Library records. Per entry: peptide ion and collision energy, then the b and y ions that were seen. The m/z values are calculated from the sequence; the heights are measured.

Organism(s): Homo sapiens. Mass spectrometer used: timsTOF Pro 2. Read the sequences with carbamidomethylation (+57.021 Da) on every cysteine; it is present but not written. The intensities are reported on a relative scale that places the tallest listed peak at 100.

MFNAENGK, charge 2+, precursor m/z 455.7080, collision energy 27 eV
Ion at 318.177, int. 100 (y3);
Ion at 779.368, int. 99 (y7);
Ion at 632.300, int. 96 (y6);
Ion at 518.257, int. 66 (y5);
Ion at 464.196, int. 58 (b4);
Ion at 393.159, int. 53 (b3);
Ion at 447.220, int. 29 (y4)

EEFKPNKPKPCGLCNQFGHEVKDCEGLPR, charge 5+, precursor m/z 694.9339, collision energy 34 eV
Ion at 846.377, int. 100 (y7);
Ion at 893.420, int. 92 (y15²⁺);
Ion at 272.172, int. 73 (y2);
Ion at 442.277, int. 73 (y4);
Ion at 1066.506, int. 55 (b18²⁺);
Ion at 1029.978, int. 47 (y17²⁺);
Ion at 698.836, int. 43 (y12²⁺);
Ion at 731.350, int. 43 (y6);
Ion at 571.320, int. 41 (y5);
Ion at 537.274, int. 31 (y9²⁺);
Ion at 631.309, int. 20 (b5)

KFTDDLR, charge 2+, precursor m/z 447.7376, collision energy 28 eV
Ion at 288.203, int. 100 (y2);
Ion at 403.230, int. 28 (y3);
Ion at 492.245, int. 20 (b4);
Ion at 607.272, int. 18 (b5);
Ion at 276.171, int. 14 (b2);
Ion at 175.119, int. 9 (y1)

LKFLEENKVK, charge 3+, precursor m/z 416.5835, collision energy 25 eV
Ion at 430.248, int. 100 (y7²⁺);
Ion at 373.706, int. 92 (y6²⁺);
Ion at 746.404, int. 67 (y6);
Ion at 488.319, int. 47 (y4);
Ion at 859.488, int. 42 (y7);
Ion at 1006.557, int. 42 (y8);
Ion at 389.255, int. 32 (b3);
Ion at 502.339, int. 25 (b4);
Ion at 617.362, int. 14 (y5)

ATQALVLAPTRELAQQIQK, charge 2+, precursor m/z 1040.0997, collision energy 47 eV
Ion at 768.461, int. 100 (b8);
Ion at 485.272, int. 74 (b5);
Ion at 715.410, int. 67 (y6);
Ion at 1364.790, int. 67 (b13);
Ion at 372.188, int. 52 (b4);
Ion at 1495.859, int. 52 (y13);
Ion at 584.340, int. 26 (b6);
Ion at 1382.775, int. 26 (y12);
Ion at 1594.927, int. 26 (y14);
Ion at 516.314, int. 25 (y4);
Ion at 697.424, int. 24 (b7);
Ion at 1311.738, int. 23 (y11);
Ion at 1563.885, int. 22 (b15);
Ion at 275.171, int. 12 (y2);
Ion at 644.373, int. 11 (y5);
Ion at 1435.827, int. 11 (b14)

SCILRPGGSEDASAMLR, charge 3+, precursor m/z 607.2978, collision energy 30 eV
Ion at 786.912, int. 100 (y15²⁺);
Ion at 730.370, int. 66 (y14²⁺);
Ion at 577.313, int. 49 (y5);
Ion at 648.350, int. 38 (y6);
Ion at 866.927, int. 35 (y16²⁺);
Ion at 622.290, int. 34 (b12²⁺);
Ion at 1093.494, int. 34 (y11);
Ion at 979.451, int. 33 (y9);
Ion at 490.281, int. 31 (y4);
Ion at 665.806, int. 31 (b13²⁺);
Ion at 1036.473, int. 31 (y10);
Ion at 464.737, int. 30 (b9²⁺);
Ion at 586.772, int. 29 (b11²⁺);
Ion at 248.070, int. 28 (b2);
Ion at 892.419, int. 26 (y8);
Ion at 595.777, int. 21 (y12²⁺);
Ion at 1243.574, int. 20 (b12);
Ion at 315.673, int. 16 (b5²⁺);
Ion at 630.339, int. 16 (b5);
Ion at 673.828, int. 16 (y13²⁺);
Ion at 1190.547, int. 14 (y12);
Ion at 361.154, int. 14 (b3);
Ion at 763.377, int. 12 (y7);
Ion at 419.243, int. 11 (y3);
Ion at 928.467, int. 6 (b9);
Ion at 701.325, int. 6 (b14²⁺);
Ion at 1172.536, int. 6 (b11)

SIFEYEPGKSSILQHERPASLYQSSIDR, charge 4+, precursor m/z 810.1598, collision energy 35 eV
Ion at 950.487, int. 100 (y16²⁺);
Ion at 348.192, int. 78 (b3);
Ion at 434.712, int. 73 (y7²⁺);
Ion at 490.262, int. 71 (y4);
Ion at 201.123, int. 65 (b2);
Ion at 1338.658, int. 65 (b12);
Ion at 403.230, int. 57 (y3);
Ion at 640.298, int. 53 (b5);
Ion at 290.146, int. 51 (y2);
Ion at 577.294, int. 51 (y5);
Ion at 1094.061, int. 48 (y19²⁺);
Ion at 769.340, int. 35 (b6);
Ion at 1129.066, int. 34 (b20²⁺);
Ion at 1051.510, int. 28 (b9);
Ion at 1085.550, int. 27 (b19²⁺);
Ion at 1050.545, int. 25 (y18²⁺);
Ion at 705.353, int. 18 (y6);
Ion at 477.234, int. 14 (b4);
Ion at 696.865, int. 14 (y12²⁺);
Ion at 1235.146, int. 14 (y22²⁺)

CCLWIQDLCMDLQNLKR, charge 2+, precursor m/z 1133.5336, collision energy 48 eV
Ion at 733.316, int. 100 (b5);
Ion at 303.214, int. 94 (y2);
Ion at 434.153, int. 18 (b3);
Ion at 1405.693, int. 17 (y11);
Ion at 620.232, int. 15 (b4);
Ion at 1177.582, int. 15 (y9)